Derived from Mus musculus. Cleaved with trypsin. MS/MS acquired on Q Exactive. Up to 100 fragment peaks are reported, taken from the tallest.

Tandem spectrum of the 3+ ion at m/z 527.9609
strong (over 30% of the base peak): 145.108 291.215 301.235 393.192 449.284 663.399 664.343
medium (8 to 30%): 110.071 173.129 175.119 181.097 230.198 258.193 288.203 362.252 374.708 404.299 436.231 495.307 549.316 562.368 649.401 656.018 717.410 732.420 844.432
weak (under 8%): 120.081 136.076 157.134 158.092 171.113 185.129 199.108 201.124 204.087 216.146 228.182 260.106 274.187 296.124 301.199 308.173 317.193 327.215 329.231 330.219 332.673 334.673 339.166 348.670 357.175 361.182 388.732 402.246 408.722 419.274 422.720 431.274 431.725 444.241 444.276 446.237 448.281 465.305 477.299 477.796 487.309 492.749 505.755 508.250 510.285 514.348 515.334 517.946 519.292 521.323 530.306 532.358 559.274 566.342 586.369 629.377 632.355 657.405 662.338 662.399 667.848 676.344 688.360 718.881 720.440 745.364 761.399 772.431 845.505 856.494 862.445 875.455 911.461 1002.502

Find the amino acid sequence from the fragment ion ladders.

For precursor m/z 527.9609 and charge 3+: neutral mass 1580.861 Da.

y ions read from the C-terminal end; the starting point is water plus a proton (19.018):
y1 291.215: +272.197 = K(+144.10)
y2 362.252: +71.037 = A
y3 449.284: +87.032 = S
y4 562.368: +113.084 = L/I
y5 649.401: +87.033 = S
y6 720.440: +71.039 = A
The last y ion falls 861.43 short of MH+, which corresponds to a gap, not read here

From a start of one proton (1.007), the b ions read from the N-terminal end:
b1 308.173: +307.166 = Y with the terminal +144.10
b2 436.231: +128.058 = Q
b3 549.316: +113.085 = L/I
b4 664.343: +115.027 = D
b5 761.399: +97.056 = P
b6 862.445: +101.046 = T

Answer: the peptide is [iTRAQ4plex]-YQLDPTASISAK[iTRAQ4plex], with calculated mass 1580.865 Da. Telling L from I takes more than these masses.

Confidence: firm, 99%
What each peak is: 136.08: imm(Y), 145.11: tag ion, 274.19: y1-NH3, 291.22: y1, 308.17: b1, 357.18: internal-QLD, 362.25: y2, 431.27: y3-H2O, 436.23: b2, 449.28: y3, 521.32: a3, 549.32: b3, 562.37: y4, 649.40: y5, 664.34: b4, 720.44: y6, 761.40: b5, 844.43: b6-H2O, 862.45: b6, 1002.50: b8-H2O